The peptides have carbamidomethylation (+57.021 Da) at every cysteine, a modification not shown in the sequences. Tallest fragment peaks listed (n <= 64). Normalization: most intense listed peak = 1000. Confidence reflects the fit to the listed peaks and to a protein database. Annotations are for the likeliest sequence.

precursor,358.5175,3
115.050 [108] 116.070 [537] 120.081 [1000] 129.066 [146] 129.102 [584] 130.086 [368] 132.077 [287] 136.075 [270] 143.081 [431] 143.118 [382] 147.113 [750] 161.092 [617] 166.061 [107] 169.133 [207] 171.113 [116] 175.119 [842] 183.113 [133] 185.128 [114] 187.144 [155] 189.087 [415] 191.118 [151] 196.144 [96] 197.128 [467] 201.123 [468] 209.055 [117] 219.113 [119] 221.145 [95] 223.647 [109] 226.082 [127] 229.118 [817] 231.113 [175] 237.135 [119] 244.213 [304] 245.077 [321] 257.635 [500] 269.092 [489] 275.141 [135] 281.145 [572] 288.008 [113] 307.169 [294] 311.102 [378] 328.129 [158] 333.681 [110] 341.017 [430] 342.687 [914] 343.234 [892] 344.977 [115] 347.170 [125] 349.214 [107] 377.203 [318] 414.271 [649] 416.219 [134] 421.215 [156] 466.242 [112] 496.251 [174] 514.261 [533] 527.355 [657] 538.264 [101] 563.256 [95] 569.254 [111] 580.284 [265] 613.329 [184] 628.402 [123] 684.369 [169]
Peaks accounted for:
ion	m/z
F immonium	120.081
y1-H2O	129.102
y1-NH3	130.086
y1	147.113
b2-NH3	226.082
y4++	257.635
y5++	307.169
y6-H2O++	333.681
y6++	342.687
int(QFA)	347.170
y3	377.203
y7++	416.219
y4-H2O	496.251
y4	514.261
y5	613.329
y6	684.369
Ranked matches:
#1 NQFAVHTEK - confident
PTMs: none; Molecular formula: C47H72N14O15; Theoretical neutral mass: 1072.5302 Da; Bond coverage: 6 of 8
Probably mixed in: STIAPVK, charge 2, m/z 358.22; its peaks: b2 189.087, y3 343.234, y4 414.271, y5 527.355, y6 628.402

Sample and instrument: Sample from Entamoeba histolytica HM-1:IMSS. Conditions of this sample: strain: HM-1:IMSS; material: trophozoites; genotype: HA-EhRacM overexpression; treatment: DSP crosslinking; medium: BIS medium; extract: anti-HA co-immunoprecipitation eluate. The sample was digested using trypsin. Instrument = Orbitrap Fusion Lumos.